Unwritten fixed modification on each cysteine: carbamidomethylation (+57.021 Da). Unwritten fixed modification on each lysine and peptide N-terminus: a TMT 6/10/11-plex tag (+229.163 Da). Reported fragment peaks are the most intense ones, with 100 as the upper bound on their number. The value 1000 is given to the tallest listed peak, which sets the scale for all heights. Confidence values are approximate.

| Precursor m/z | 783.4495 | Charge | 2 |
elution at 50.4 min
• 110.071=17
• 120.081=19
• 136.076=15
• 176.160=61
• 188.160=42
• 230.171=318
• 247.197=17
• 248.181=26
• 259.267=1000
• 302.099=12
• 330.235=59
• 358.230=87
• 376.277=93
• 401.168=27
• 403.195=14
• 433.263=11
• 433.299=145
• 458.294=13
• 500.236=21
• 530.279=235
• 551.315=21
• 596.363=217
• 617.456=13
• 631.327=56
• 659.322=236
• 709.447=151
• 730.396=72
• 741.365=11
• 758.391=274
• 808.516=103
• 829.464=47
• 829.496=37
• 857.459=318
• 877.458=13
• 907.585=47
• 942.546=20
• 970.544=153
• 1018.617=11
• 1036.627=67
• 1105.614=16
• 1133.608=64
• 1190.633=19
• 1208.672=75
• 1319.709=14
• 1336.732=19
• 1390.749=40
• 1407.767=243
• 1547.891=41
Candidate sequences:
#1 QGDEVVIYGK: 0.99
Modified residues: only the fixed ones; Formula: C65[13C]8H118N14[15N]2O21; Intensity explained: 64%; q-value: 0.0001; Protein match: Alanine racemase 2 (alr2, P94494); Taxon: Bacillus subtilis; Precursor neutral mass: 1564.884 Da; Order not shown by the fragments: G2-D3
Identified fragments: 376.277 (y1), 433.299 (y2), 596.363 (y3), 709.447 (y4), 808.516 (y5), 907.585 (y6), 1036.627 (y7), 1208.672 (y9), 358.230 (b1), 530.279 (b3), 659.322 (b4), 758.391 (b5), 857.459 (b6), 970.544 (b7), 1133.608 (b8), 1190.633 (b9), 1018.617 (y7-H2O), 741.365 (b5-NH3), 330.235 (a1), 631.327 (a4), 730.396 (a5), 829.464 (a6), 942.546 (a7), 1105.614 (a8), 302.099 (internal GDE), 401.168 (internal GDEV), 136.076 (imm Y), 230.171 (tag ion)

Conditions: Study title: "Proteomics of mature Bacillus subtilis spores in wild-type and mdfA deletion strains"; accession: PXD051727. Sampled organism(s): Bacillus subtilis PY79. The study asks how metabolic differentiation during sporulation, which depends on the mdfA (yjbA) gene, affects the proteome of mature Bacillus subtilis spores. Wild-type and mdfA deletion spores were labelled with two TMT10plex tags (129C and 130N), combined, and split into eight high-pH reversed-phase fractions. Conditions of this sample: strain: PY79; material: mature spores; extract: high pH reversed-phase peptide fraction; fraction: 3. Peptides were generated by digestion with trypsin. Tandem mass spectra were obtained on Orbitrap Fusion.